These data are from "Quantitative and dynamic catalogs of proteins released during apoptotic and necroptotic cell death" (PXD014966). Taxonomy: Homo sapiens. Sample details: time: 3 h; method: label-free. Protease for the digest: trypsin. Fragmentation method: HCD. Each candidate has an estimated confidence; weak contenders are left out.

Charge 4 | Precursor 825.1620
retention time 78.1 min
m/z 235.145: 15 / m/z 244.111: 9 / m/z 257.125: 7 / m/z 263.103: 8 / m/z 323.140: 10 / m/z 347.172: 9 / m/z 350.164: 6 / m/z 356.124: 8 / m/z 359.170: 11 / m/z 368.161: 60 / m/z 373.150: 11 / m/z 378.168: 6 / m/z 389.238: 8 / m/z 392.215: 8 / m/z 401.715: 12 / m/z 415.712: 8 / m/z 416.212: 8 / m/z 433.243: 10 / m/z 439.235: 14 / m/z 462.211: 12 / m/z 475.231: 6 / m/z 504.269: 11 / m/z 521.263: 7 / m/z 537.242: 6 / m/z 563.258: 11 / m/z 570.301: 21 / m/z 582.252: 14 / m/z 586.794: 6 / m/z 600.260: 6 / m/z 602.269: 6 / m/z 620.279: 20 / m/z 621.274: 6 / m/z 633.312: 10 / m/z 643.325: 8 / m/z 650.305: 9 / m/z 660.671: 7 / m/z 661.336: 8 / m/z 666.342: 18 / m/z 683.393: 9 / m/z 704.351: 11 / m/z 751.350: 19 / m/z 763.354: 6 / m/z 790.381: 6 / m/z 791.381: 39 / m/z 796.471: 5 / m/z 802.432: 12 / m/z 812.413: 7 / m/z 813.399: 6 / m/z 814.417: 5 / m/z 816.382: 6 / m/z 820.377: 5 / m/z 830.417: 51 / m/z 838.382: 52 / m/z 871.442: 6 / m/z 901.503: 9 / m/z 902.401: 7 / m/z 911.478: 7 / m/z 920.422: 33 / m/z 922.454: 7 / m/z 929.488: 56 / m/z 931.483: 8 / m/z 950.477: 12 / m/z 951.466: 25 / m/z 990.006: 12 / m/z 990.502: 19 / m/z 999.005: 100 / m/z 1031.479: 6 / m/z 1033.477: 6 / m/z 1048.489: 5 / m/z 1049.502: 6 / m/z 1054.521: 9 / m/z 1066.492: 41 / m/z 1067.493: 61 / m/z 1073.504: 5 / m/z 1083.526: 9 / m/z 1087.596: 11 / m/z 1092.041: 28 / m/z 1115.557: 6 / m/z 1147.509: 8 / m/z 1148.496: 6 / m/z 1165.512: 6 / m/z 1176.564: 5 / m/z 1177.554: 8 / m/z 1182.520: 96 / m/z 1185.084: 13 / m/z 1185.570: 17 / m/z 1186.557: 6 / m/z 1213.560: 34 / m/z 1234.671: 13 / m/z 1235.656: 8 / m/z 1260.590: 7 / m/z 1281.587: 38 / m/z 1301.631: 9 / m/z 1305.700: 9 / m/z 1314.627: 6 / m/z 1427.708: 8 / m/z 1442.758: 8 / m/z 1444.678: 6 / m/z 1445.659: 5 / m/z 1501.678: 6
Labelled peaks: 999.005 (y18(2+)), 929.488 (b9), 830.417 (b8), 1092.041 (y20(2+)), 570.301 (y5), 620.279 (b6), 990.502 (y18-NH3(2+)), 666.342 (y18(3+)), 1185.084 (y21(2+)), 1234.671 (y10), 990.006 (y18-H2O(2+)), 950.477 (y17(2+)), 462.211 (b4), 359.170 (b7(2+)), 563.258 (b5), 373.150 (int(WGE)), 1087.596 (y9), 433.243 (y4), 683.393 (y6), 1305.700 (y11), 1054.521 (y19-H2O(2+)), 1083.526 (y20-NH3(2+)), 1301.631 (b12), 416.212 (y4-NH3), 1442.758 (y12), 415.712 (b8(2+)), 911.478 (b9-H2O), 812.413 (b8-H2O), 813.399 (b8-NH3), 790.381 (y21(3+)), 586.794 (b11(2+)), 871.442 (y15(2+)), 602.269 (b6-H2O), 350.164 (b7-H2O(2+)), 1115.557 (b10), 796.471 (y7), 1176.564 (y21-NH3(2+)), 814.417 (y14(2+))
Sequence: VD[Dehydrated]HQTGPIVWGEPGTNGQHAFYQLIHQGTK (0.80)